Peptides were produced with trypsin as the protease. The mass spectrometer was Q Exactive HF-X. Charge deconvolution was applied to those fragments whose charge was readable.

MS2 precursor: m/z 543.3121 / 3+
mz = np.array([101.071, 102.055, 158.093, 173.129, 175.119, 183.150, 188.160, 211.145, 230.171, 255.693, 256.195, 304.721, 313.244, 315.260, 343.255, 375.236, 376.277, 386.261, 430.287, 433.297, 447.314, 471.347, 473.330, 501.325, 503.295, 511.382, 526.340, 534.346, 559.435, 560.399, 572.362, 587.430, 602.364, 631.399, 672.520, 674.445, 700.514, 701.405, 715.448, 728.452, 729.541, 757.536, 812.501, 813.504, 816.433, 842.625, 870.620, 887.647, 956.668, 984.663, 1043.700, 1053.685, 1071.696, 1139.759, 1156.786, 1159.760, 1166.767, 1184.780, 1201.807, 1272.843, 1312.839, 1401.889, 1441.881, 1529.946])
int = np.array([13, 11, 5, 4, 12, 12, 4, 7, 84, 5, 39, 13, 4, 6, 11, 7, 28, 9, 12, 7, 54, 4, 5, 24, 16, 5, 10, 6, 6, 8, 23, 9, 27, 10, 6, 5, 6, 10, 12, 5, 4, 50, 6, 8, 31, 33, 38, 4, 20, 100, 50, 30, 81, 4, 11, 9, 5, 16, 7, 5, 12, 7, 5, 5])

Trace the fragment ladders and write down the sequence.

Given a precursor m/z of 543.3121 and a charge of 3+, the neutral mass equals 1626.914 Da.

Take water plus a proton (19.018) as the start and read the y series from the C-terminus:
y1 175.119: +156.101 = R
y3 375.236: +200.117 = a gap (could be L/I + S, or T + V, in either order)
y4 503.295: +128.059 = Q
y5 602.364: +99.069 = V
y6 715.448: +113.084 = L/I
y7 812.501: +97.053 = P
Whole peptide (MH+) minus the last y ion: 815.42 = an unassigned stretch

b series read N-terminus first; origin at a proton (1.007):
b1 343.255: +342.248 = L/I with the terminal +229.16
b2 430.287: +87.032 = S
b3 501.325: +71.038 = A
b4 572.362: +71.037 = A
b5 701.405: +129.043 = E
b6 816.433: +115.028 = D

Together the steps give [TMT6plex]-LSAAEDPLVQ[gap 200.117]R, with each open stretch written as its mass. L stands for leucine or isoleucine, which have the same mass.

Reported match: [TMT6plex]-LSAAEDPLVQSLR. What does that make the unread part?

- SL: calculated 200.116, observed 200.117
Calculated mass 1626.914 Da; observed 1626.914 Da.

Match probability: 0.99
Matched peaks: 175.119 (y_1); 375.236 (y_3); 503.295 (y_4); 602.364 (y_5); 715.448 (y_6); 812.501 (y_7); 343.255 (b_1); 430.287 (b_2); 501.325 (b_3); 572.362 (b_4); 701.405 (b_5); 816.433 (b_6); 158.093 (y_1-NH3); 315.260 (a_1); 473.330 (a_3); 101.071 (immonium Q); 102.055 (immonium E); 230.171 (whole tag)